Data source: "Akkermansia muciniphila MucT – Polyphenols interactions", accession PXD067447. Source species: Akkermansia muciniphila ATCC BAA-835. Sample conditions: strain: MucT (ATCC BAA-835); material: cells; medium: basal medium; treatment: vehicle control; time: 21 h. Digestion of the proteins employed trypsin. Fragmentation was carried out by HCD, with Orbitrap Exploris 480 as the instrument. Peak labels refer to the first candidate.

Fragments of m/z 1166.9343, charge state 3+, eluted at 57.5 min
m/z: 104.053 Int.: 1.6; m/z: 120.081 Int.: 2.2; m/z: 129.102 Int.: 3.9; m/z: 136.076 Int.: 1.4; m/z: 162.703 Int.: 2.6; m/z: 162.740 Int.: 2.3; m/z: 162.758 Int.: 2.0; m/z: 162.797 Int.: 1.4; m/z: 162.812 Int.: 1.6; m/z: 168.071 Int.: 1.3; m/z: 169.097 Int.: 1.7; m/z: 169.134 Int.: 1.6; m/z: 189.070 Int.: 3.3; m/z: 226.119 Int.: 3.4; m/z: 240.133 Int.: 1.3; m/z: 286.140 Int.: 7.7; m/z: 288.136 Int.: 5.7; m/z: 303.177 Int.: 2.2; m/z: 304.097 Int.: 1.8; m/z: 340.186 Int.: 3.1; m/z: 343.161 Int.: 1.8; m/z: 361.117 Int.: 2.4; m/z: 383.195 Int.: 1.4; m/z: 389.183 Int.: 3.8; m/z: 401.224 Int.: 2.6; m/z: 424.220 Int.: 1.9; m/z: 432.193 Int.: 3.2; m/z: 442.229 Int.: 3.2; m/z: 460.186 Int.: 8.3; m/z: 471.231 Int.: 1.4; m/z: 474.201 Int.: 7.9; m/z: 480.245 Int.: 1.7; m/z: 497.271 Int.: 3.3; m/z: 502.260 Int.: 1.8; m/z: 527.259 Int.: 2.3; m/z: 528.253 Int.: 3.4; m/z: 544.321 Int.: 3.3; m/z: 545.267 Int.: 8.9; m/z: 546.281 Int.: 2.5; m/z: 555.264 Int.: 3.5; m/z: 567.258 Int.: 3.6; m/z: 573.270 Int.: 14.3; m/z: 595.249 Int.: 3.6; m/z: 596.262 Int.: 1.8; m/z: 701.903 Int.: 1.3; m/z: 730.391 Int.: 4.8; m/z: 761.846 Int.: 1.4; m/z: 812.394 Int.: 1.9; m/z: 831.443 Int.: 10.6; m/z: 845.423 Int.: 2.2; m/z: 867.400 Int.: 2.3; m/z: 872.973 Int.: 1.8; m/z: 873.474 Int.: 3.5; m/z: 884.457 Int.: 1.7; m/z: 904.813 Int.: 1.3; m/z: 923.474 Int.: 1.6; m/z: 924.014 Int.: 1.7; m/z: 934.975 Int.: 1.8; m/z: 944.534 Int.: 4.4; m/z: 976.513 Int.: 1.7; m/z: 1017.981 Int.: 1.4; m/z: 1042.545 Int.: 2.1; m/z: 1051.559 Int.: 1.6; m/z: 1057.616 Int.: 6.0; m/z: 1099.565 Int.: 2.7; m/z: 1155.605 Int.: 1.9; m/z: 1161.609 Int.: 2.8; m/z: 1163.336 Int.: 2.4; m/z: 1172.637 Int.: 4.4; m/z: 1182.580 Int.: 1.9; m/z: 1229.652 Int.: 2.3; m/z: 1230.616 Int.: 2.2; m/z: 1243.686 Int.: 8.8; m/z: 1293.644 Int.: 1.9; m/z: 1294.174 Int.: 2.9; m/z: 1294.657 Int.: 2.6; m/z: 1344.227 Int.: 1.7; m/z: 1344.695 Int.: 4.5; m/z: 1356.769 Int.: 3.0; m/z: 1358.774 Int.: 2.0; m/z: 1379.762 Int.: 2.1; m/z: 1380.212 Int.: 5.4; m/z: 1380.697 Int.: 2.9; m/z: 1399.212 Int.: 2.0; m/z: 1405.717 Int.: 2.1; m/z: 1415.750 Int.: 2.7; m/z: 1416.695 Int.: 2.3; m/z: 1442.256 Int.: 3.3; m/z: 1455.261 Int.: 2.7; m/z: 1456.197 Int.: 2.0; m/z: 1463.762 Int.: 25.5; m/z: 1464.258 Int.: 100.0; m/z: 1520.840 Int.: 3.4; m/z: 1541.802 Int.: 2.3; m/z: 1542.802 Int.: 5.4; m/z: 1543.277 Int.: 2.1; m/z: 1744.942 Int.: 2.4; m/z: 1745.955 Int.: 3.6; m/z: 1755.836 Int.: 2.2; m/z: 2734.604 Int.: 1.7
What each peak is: imm M at 104.053; imm F at 120.081; imm Y at 136.076; PAA internal at 240.133; b3 at 286.140; MGV internal at 288.136; y3 at 303.177; GDM internal at 304.097; GDMG internal at 361.117; PQY internal at 389.183; b5 at 474.201; y6 at 544.321; b6-H2O at 555.264; b6 at 573.270; y7 at 730.391; b9 at 812.394; y8 at 831.443; y16^2 at 872.973; y16^2+i at 873.474; y9 at 944.534; y10 at 1057.616; y21^2 at 1155.605; y11 at 1172.637; y12 at 1243.686; y23^2 at 1293.644; y13 at 1356.769; y27-NH3^2 at 1455.261; y27^2 at 1463.762; y29^2 at 1541.802; y16 at 1744.942; y16+i at 1745.955
Top hit: LGDMGVPAATEFLDTITPQYIADLITWGAIGAR plus a sodium ion in place of a proton (+21.982 Da), site not determined (0.90)
Taxon: Akkermansia muciniphila; Measured neutral mass: 3497.781 Da